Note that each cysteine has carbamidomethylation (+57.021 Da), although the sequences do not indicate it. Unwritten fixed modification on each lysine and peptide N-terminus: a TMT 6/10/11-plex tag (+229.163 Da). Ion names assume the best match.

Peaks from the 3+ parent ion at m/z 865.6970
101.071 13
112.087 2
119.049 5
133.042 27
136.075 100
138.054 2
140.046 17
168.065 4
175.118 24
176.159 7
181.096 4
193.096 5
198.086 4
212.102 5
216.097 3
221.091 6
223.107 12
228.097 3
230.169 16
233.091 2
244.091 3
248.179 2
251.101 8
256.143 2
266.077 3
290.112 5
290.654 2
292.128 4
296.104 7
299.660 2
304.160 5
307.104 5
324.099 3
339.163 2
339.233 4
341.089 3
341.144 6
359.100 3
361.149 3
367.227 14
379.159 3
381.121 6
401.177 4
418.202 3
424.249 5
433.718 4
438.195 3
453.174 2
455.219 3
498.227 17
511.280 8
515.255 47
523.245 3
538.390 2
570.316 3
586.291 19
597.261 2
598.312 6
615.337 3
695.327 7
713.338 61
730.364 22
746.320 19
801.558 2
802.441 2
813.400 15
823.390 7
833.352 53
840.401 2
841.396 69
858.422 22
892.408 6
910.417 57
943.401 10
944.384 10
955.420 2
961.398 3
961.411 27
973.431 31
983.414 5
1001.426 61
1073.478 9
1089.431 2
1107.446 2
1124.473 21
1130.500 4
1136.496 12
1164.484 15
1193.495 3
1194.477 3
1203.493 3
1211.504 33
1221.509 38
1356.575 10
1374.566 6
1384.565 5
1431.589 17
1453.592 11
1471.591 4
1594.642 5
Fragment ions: {"136.08": "immonium Y", "841.40": "b6", "1001.43": "b7", "713.34": "b5", "833.35": "y7", "515.26": "y4", "1221.51": "b9", "1211.50": "y10", "973.43": "a7", "961.41": "y8", "133.04": "immonium C(cam)", "175.12": "y1", "1124.47": "y9", "586.29": "y5", "746.32": "y6", "1431.59": "y12", "498.23": "y4-NH3", "230.17": "intact tag", "1164.48": "b8", "813.40": "a6", "367.23": "b1", "101.07": "immonium Q", "1136.50": "a8", "223.11": "internal YS-CO", "1453.59": "b11-H2O", "943.40": "y8-H2O", "1356.58": "a10", "944.38": "y8-NH3", "511.28": "b3", "251.10": "internal YS", "695.33": "b5-H2O", "296.10": "internal CY-CO", "823.39": "b6-H2O", "341.14": "internal PNE", "598.31": "b4", "381.12": "internal CYG", "221.09": "internal YG", "1374.57": "y11", "193.10": "internal YG-CO", "983.41": "b7-H2O", "304.16": "y2", "1594.64": "y13", "212.10": "internal PN", "424.25": "b2", "1384.57": "b10", "292.13": "internal YQ", "1471.59": "b11", "198.09": "internal QS-H2O", "401.18": "y3-NH3", "339.23": "a1", "216.10": "internal QS", "1193.50": "y10-H2O", "1194.48": "y10-NH3", "324.10": "internal CY", "379.16": "internal SYQ", "244.09": "internal DQ", "361.15": "internal SYQ-H2O", "570.32": "a4", "418.20": "y3", "1203.49": "b9-H2O", "1089.43": "b17 2+", "233.09": "internal YS-H2O", "299.66": "b4 2+", "290.65": "b4-H2O 2+", "112.09": "immonium R-NH3", "256.14": "b3 2+", "1107.45": "y9-NH3"}
Leading candidate: HGSSDQCYGYSYQSCAPNER
Assignment confidence: 99%
Modifications: only the fixed ones
Chemical formula: C104[13C]4H156N31[15N]O39S2
Monoisotopic mass: 2594.0753 Da
Error: -2.4 ppm
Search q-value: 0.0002
Order not shown by the fragments: none

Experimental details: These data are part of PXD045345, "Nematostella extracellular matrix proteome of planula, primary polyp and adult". Species sampled: Nematostella vectensis. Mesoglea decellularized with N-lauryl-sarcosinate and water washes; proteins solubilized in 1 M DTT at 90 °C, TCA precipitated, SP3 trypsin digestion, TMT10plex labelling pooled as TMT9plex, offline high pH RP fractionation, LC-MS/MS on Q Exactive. Experimental condition: material: decellularized mesoglea (extracellular matrix). Digestion enzyme: trypsin. Measured on Q Exactive.